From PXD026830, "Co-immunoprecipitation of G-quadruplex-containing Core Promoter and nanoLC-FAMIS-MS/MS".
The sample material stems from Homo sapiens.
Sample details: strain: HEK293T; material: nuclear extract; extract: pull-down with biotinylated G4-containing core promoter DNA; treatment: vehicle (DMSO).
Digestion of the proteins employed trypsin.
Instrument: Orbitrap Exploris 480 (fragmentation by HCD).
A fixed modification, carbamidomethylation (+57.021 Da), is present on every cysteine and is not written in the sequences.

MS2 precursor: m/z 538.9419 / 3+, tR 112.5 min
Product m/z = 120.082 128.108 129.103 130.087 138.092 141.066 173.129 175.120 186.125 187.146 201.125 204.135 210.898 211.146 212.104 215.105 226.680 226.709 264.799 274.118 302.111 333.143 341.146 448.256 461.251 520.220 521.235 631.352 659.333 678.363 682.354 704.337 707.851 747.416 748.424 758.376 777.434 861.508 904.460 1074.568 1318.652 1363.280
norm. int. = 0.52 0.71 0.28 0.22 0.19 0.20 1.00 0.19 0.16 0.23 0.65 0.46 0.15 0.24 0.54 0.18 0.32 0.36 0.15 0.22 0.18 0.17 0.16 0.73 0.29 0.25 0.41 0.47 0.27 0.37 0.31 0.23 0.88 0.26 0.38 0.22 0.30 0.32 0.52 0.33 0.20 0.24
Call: none found